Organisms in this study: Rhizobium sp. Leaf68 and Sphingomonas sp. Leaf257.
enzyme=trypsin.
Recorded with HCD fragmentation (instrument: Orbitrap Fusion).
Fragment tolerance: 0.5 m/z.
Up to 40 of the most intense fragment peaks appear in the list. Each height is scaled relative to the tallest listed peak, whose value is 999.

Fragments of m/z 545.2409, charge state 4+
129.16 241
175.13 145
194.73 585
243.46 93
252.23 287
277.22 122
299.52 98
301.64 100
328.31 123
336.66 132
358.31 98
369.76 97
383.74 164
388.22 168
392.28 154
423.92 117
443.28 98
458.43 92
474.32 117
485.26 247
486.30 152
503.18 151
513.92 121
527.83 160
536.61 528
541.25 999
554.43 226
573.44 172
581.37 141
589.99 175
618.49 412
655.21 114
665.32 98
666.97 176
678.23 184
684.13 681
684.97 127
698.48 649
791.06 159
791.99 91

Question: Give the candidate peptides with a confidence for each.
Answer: KGC[+57.0215]DHGQC[+57.0215]GAC[+57.0215]TMLVDGRR
P(correct): 0.99

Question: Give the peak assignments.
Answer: y18(3+) = 684.13, y12(2+) = 698.48, y3(2+) = 194.73, b10(2+) = 536.61, y11(2+) = 618.49, y4(2+) = 252.23, y4-H2O = 485.26, y9(2+) = 554.43, b12(2+) = 666.97, y10(2+) = 589.99, y15(3+) = 573.44, y3 = 388.22, y14(2+) = 791.06, b7(2+) = 392.28, y4 = 503.18, y1 = 175.13, y7(2+) = 423.92, y8(2+) = 474.32, b6 = 655.21, y5(2+) = 301.64, b5(2+) = 299.52

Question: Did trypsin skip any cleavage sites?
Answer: Uncut after K1 and R18; total 2.

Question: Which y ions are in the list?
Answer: y1, y3, y4, y5, y7, y8, y9, y10, y11, y12, y14, y15 and y18.

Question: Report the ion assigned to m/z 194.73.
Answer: m/z 194.73 = y3(2+); the last 3 residues (GRR), charge 2+.